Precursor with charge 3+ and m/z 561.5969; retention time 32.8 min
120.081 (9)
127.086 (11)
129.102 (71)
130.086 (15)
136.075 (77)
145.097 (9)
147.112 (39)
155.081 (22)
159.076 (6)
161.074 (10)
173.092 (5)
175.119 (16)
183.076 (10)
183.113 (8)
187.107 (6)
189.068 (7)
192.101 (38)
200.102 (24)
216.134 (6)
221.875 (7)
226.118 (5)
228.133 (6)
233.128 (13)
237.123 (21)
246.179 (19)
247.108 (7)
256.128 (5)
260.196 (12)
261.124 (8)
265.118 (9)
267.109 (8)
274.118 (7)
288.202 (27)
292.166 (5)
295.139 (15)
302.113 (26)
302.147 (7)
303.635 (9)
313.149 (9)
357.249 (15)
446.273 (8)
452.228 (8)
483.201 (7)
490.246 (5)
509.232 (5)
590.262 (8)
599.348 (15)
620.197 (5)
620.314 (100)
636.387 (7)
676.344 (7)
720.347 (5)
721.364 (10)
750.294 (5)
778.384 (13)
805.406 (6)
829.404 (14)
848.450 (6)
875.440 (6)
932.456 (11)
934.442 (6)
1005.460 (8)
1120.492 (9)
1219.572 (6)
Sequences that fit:
  YTAQVDAEEK(+58.01)EDVK (moderate)
What each peak is: y1-H2O = 129.102; y1-NH3 = 130.086; immonium Y = 136.075; y1 = 147.112; a2 = 237.123; y2 = 246.179; b2-H2O = 247.108; b2 = 265.118; y4 = 490.246; y5 = 676.344; y6 = 805.406; y7 = 934.442; y8 = 1005.460; y9 = 1120.492; y10 = 1219.572

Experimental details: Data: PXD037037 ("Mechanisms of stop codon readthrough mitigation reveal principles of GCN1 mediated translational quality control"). The study's record names Caenorhabditis elegans and Homo sapiens. The enzyme used for digestion was trypsin. Fragment spectra were generated by HCD and measured on Q Exactive HF.